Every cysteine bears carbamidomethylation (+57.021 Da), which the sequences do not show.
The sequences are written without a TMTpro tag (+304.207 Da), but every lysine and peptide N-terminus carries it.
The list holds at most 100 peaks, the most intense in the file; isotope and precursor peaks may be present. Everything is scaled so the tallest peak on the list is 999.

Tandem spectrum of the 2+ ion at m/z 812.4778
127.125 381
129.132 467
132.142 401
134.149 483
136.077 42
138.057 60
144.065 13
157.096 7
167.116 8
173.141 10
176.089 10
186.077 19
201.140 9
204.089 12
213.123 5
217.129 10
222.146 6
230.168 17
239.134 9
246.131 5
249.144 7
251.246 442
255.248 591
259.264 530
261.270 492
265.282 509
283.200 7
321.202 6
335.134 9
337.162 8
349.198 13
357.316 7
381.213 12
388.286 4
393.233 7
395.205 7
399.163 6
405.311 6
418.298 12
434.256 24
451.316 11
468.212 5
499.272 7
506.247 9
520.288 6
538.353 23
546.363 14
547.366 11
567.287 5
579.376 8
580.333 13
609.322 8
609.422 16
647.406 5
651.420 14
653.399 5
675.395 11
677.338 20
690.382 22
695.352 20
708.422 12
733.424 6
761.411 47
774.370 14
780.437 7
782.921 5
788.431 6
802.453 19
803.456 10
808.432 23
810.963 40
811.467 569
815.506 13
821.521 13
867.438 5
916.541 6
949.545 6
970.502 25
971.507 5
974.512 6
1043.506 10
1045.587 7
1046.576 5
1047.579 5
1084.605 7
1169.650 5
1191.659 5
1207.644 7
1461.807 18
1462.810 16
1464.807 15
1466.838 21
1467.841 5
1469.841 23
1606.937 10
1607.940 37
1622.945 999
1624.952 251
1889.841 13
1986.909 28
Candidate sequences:
1) LQEQLEQK (confidence 0.90)
PTMs: only the fixed ones
Molecular formula: C59[13C]14H124N14[15N]4O22
Theoretical neutral mass: 1622.9489 Da
Precursor error: -4.8 ppm
Matched intensity: 25%
Bonds covered: 7 of 7
Measured neutral mass: 1622.941 Da
Explained peaks: y1+ +K = 451.316, y2+ +Q = 579.376, y3+ +E = 708.422, y4+ +L = 821.521, y5+ +Q = 949.545, b1+ +L = 418.298, b2+ +Q = 546.363, b3+ +E = 675.395, b5+ +QL = 916.541, b6+ +E = 1045.587, a3+ = 647.406, reporter ion = 127.125, reporter ion = 129.132, reporter ion = 132.142, reporter ion = 134.149

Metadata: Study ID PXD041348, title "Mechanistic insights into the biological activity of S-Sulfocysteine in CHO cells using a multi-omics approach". The sample is from Cricetulus griseus. Sample conditions: run type: fraction series; strain: CHO-K1 GS; material: cells; extract: tryptic peptides, high pH reversed-phase fraction; fraction: fraction 2. The proteins underwent trypsin digestion. The instrument used was timsTOF Pro.